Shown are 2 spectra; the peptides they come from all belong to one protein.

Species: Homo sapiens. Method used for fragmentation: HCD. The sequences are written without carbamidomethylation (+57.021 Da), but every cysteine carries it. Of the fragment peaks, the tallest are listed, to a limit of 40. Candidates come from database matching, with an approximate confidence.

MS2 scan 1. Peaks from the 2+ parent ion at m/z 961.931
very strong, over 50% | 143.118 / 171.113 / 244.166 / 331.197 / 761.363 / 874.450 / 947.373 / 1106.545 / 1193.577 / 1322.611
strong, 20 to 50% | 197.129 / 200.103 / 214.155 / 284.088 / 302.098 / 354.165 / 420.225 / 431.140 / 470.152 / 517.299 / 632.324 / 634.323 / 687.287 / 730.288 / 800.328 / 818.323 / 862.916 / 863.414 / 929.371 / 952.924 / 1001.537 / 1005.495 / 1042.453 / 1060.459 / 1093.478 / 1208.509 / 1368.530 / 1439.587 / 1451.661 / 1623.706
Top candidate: GLEGDEESTMLEDSVSPK [0.99]
Peaks accounted for: 143.118 (a2); 171.113 (b2); 244.166 (y2); 284.088 (int EGD-H2O); 302.098 (int EGD); 331.197 (y3); 431.140 (int EGDE); 517.299 (y5); 632.324 (y6); 730.288 (b7); 761.363 (y7); 874.450 (y8); 952.924 (precursor-H2O²⁺); 1005.495 (y9); 1106.545 (y10); 1193.577 (y11); 1322.611 (y12); 1451.661 (y13); 1623.706 (y15)

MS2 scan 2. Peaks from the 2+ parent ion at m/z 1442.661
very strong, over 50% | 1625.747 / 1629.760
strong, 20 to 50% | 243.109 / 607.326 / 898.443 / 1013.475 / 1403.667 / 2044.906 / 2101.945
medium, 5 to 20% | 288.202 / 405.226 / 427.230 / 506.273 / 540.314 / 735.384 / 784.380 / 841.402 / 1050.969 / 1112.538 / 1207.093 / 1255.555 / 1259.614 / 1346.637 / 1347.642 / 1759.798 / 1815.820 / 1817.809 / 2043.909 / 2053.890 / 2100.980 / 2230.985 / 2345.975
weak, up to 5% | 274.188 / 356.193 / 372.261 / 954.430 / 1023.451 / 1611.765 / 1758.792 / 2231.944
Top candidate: AINQLDEGPMGEPEGSFVDYQTTMVR [0.99]
Peaks accounted for: 243.109 (int NQ); 274.188 (y2); 356.193 (int INQ); 405.226 (y3); 427.230 (b4); 506.273 (y4); 540.314 (b5); 607.326 (y5); 735.384 (y6); 784.380 (b7); 841.402 (b8); 898.443 (y7); 1013.475 (y8); 1050.969 (y19²⁺); 1112.538 (y9); 1255.555 (b12); 1259.614 (y10); 1346.637 (y11); 1347.642 (y11 isotope); 1403.667 (y12); 1611.765 (y14-H2O); 1629.760 (y14); 1758.792 (y15); 1815.820 (y16); 2043.909 (y18); 2044.906 (y18 isotope)

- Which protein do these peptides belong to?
  Talin-1 (TLN1, Q9Y490).